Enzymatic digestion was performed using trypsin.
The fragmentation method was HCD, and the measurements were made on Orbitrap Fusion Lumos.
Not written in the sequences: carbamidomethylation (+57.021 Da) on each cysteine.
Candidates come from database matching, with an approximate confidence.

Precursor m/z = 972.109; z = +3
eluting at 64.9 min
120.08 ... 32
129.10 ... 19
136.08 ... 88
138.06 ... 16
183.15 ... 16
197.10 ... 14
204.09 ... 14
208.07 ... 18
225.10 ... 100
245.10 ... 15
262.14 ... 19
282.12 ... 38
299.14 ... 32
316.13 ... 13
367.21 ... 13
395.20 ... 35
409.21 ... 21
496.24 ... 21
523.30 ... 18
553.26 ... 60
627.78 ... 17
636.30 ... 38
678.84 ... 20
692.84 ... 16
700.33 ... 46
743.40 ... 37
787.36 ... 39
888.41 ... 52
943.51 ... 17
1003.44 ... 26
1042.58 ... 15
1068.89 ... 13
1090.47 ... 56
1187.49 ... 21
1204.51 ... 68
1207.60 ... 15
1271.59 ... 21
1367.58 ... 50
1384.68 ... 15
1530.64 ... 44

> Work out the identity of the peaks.
262.14	y2
409.21	y3
496.24	y4
553.26	y5
700.33	y6
787.36	y7
888.41	y8
1003.44	y9
1090.47	y10
1204.51	y11
1367.58	y12
1530.64	y13
225.10	b2
282.12	b3
395.20	b4
523.30	b5
1271.59	b12
636.30	b12(2+)
1384.68	b13
692.84	b13(2+)
129.10	y1-H2O
1187.49	y11-NH3
1207.60	b12-CH4SO
627.78	b12-NH3(2+)
197.10	a2
367.21	a4
245.10	int PM(ox)
316.13	int PM(ox)A
120.08	immonium F
136.08	immonium Y

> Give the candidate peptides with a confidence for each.
SHGLKPM(ox)AFNDGIYYNSDTSFGSFDK
Chance of being right: 99%
Close rivals: none in contention